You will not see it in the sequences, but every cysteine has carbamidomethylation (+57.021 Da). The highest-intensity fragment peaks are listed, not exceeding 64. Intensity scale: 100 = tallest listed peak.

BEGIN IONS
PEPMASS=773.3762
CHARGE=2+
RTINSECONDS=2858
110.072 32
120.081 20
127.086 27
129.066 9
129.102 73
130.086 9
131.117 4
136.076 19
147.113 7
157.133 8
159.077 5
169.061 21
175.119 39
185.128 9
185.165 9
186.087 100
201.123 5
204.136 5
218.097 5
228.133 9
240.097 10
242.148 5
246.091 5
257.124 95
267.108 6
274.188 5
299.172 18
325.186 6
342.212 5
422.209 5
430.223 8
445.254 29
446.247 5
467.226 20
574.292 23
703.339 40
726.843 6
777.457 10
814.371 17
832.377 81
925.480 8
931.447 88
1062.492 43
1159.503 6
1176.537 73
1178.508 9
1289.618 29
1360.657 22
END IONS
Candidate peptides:
#1 GQALNMVEEEGNVR - 0.90
PTMs: none
Molecular formula: C62H104N20O24S
Error: +8.1 ppm
Organism: Dreissena polymorpha
Observed mass: 1544.738 Da
Marked peaks:
int. AL-CO	157.133
b2-NH3	169.061
y1	175.119
int. AL	185.128
b2	186.087
int. NM-CO	218.097
int. LN	228.133
b3-NH3	240.097
int. NM	246.091
b3	257.124
y2	274.188
int. ALN	299.172
y4	445.254
b5-NH3	467.226
y5	574.292
y6	703.339
y7-H2O	814.371
y7	832.377
y8	931.447
y9	1062.492
y10-NH3	1159.503
y10	1176.537
y11	1289.618
y12	1360.657

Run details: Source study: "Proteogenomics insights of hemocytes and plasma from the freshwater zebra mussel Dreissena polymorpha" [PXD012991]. The sample was prepared from Dreissena polymorpha. Cleavage enzyme: trypsin. Instrument | Q Exactive.